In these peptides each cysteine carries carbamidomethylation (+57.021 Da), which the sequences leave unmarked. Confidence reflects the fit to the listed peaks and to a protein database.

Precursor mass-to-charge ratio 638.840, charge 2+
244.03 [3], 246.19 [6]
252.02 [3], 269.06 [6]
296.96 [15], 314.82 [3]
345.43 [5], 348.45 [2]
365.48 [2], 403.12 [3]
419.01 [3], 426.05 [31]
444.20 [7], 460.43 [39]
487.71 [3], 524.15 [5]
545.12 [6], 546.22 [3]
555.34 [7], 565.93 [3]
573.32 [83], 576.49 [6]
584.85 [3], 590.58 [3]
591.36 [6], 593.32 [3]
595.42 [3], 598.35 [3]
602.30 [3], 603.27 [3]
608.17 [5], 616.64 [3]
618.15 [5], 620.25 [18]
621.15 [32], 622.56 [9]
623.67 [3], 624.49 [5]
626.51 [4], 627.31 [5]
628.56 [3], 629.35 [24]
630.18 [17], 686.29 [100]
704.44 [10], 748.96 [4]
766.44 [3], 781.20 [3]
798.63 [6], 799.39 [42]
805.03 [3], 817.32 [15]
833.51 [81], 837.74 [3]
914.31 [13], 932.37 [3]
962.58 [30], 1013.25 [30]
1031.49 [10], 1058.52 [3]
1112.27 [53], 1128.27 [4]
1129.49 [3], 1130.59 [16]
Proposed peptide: Q[Deamidated]GGAEFLLDVVK
Match probability: 99%
PTMs: deamidation on Q1
Chemical formula: C58H93N13O19
Explained intensity: 60%
Cleavages seen: 9 of 11
Protein: Kinesin-like protein (Tb10.61.1750, Q388B7)
Protein positions: 39-50
Taxon: Trypanosoma brucei
Order not shown by the fragments: Q1-G3
Labelled peaks: b3 244.03 | y2 246.19 | b5-18 426.05 | b5 444.20 | y4 460.43 | y5-18 555.34 | y5 573.32 | b6 591.36 | b7-18 or y6 686.29 | b7 704.44 | b8-18 799.39 | b8 817.32 | y7 833.51 | b9-18 914.31 | b9 932.37 | y8 962.58 | b10 1031.49 | b11 1130.59

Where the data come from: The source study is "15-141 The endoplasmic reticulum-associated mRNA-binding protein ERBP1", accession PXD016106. Species: Trypanosoma brucei. The study characterises the Trypanosoma brucei ER-associated mRNA-binding protein ERBP1. Proteins co-purifying with TAP-tagged ERBP1 from bloodstream-form cells were identified by LC-MS in three independent experiments, with TAP-GFP cell lines as control. Proteolytic enzyme: trypsin. Tandem mass spectra were obtained on LTQ Orbitrap by means of CID fragmentation. Fragments were measured at unit resolution, so match them within 0.5 m/z.